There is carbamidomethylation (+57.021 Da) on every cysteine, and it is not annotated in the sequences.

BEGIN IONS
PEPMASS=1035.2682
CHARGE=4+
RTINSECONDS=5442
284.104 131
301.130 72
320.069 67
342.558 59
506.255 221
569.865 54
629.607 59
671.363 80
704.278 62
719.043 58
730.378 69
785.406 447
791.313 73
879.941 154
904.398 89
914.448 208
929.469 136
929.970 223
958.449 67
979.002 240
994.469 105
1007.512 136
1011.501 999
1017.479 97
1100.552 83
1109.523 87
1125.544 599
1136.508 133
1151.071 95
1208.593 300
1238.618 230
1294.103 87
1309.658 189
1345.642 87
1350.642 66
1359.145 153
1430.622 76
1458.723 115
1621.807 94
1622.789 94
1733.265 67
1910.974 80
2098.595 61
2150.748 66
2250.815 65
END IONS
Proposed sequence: GMQYSHSIITNLLYHVVGWTDWNLALNPEGGPNWVR 99%
Chemical formula: C190H277N51O52S | Mass error: +2.8 ppm | Explained intensity: 76% | Bonds covered: 21 of 35 | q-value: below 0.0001 | Taxon: Homo sapiens | Stretches of unproven order: G1-H6, T10-L12, W22-L24, P32-R36
Peak assignments: 1011.501 -> y9, 1125.544 -> y10, 785.406 -> y7, 1208.593 -> b21 2+, 979.002 -> b17 2+, 1238.618 -> y11, 929.970 -> b16 2+ isotope, 506.255 -> y9 2+, 914.448 -> y8, 1309.658 -> y12, 879.941 -> b15 2+, 1007.512 -> b18 2+, 929.469 -> b16 2+, 1458.723 -> b13, 994.469 -> y9-NH3, 1017.479 -> b9, 1151.071 -> b20 2+, 1621.807 -> b14, 904.398 -> b8, 1345.642 -> b12, 1100.552 -> b19 2+, 671.363 -> y5, 791.313 -> b7, 301.130 -> internal YH, 704.278 -> b6

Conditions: Sample source (organism): Homo sapiens. Experimental condition: strain: MDA-MB-231; material: conditioned medium (secretome); health: breast cancer; time: 48 h conditioning. Protein cleavage by trypsin. Recorded on Q Exactive HF.